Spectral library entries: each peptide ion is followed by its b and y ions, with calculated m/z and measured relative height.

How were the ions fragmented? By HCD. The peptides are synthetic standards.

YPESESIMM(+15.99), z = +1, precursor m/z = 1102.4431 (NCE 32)
297.094  1.000 y_2 / 693.273  0.647 b_6 / 606.241  0.511 b_5 / 390.166  0.429 b_3 / 261.123  0.415 b_2 /
166.053  0.354 y_1 / 806.357  0.264 b_7 / 477.198  0.221 b_4 / 497.210  0.113 y_4 / 937.397  0.095 b_8

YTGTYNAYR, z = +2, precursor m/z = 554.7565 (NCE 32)
844.395  1.000 y_7 / 945.442  0.320 y_8 / 686.326  0.229 y_5 / 523.262  0.171 y_4 / 265.118  0.161 b_2 /
787.373  0.126 y_6 / 175.119  0.070 y_1 / 409.219  0.064 y_3 / 338.182  0.044 y_2 / 343.666  0.013 y_5 2+ /
423.187  0.010 b_4 / 473.225  0.008 y_8 2+ / 322.140  0.008 b_3 / 394.190  0.006 y_6 2+ / 771.331  0.002 b_7 /
422.701  0.002 y_7 2+

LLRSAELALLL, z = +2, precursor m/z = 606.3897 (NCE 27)
967.594  1.000 b_9 / 854.509  0.557 b_8 / 427.758  0.297 b_8 2+ / 245.186  0.266 y_2 / 484.300  0.232 b_9 2+ /
1080.678  0.085 b_10 / 783.472  0.077 b_7 / 227.175  0.056 b_2 / 132.102  0.052 y_1 / 470.309  0.046 b_4 /
540.842  0.035 b_10 2+ / 670.388  0.029 b_6 / 392.240  0.028 b_7 2+ / 358.270  0.019 y_3 / 541.346  0.018 b_5 /
985.604  0.010 y_9 / 383.277  0.005 b_3

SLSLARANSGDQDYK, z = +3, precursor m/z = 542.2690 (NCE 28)
712.842  1.000 y_13 2+ / 201.123  0.156 b_2 / 669.326  0.109 y_12 2+ / 612.784  0.109 y_11 2+ / 310.176  0.095 y_2 /
288.155  0.023 b_3 / 553.262  0.021 y_4 / 147.113  0.019 y_1 / 577.265  0.014 y_10 2+ / 769.384  0.012 y_14 2+ /
725.310  0.010 y_6 / 812.342  0.009 y_7 / 425.203  0.007 y_3 / 997.422  0.005 y_9 / 668.289  0.004 y_5 /
926.385  0.003 y_8 / 406.675  0.002 y_7 2+

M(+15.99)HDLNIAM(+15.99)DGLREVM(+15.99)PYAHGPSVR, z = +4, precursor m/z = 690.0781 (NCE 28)
825.070  1.000 y_22 3+ / 285.102  0.985 b_2 / 515.294  0.984 y_5 / 562.291  0.923 y_15 3+ / 652.353  0.900 y_6 /
887.900  0.685 b_15 2+ / 326.680  0.649 y_6 2+ / 723.390  0.645 y_7 / 749.033  0.580 y_20 3+ / 786.728  0.470 y_21 3+ /
673.324  0.457 y_18 3+ / 492.257  0.421 y_9 2+ / 400.129  0.401 b_3 / 458.272  0.353 y_4 / 711.019  0.306 y_19 3+ /
983.506  0.289 y_9 / 748.340  0.258 b_19 3+ / 175.119  0.247 y_1 / 814.382  0.240 b_14 2+ / 740.340  0.236 b_6 /
1009.483  0.209 y_18 2+ / 627.255  0.208 b_5 / 513.213  0.197 b_4 / 767.347  0.195 b_20 3+ / 1053.476  0.192 b_18 2+ /
1073.439  0.181 b_9 / 973.964  0.178 y_17 2+ / 362.198  0.171 y_7 2+ / 870.757  0.167 y_23 3+ / 900.446  0.155 y_16 2+ /
811.377  0.152 b_7 / 842.933  0.147 y_15 2+ / 592.269  0.134 b_15 3+ / 406.192  0.130 b_7 2+ / 764.848  0.126 b_13 2+ /
257.110  0.101 b_4 2+ / 565.774  0.097 y_10 2+ / 370.673  0.080 b_6 2+ / 510.234  0.053 b_13 3+ / 258.150  0.044 y_5 2+

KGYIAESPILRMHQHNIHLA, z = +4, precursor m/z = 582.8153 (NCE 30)
709.374  1.000 b_18 3+ / 203.139  0.945 y_2 / 790.436  0.885 y_13 2+ / 749.383  0.670 b_7 / 625.993  0.585 b_16 3+ /
833.952  0.568 y_14 2+ / 662.351  0.529 b_6 / 527.293  0.506 y_13 3+ / 933.991  0.471 y_16 2+ / 995.028  0.389 b_17 2+ /
556.303  0.359 y_14 3+ / 533.308  0.341 b_5 / 663.688  0.335 b_17 3+ / 704.384  0.311 y_6 / 685.367  0.298 y_11 2+ /
462.271  0.291 b_4 / 340.198  0.280 y_3 / 734.053  0.277 y_19 3+ / 938.486  0.228 b_16 2+ / 898.473  0.205 y_15 2+ /
748.906  0.202 b_13 2+ / 567.325  0.197 y_5 / 741.909  0.190 y_12 2+ / 680.376  0.178 b_12 2+ / 622.997  0.165 y_16 3+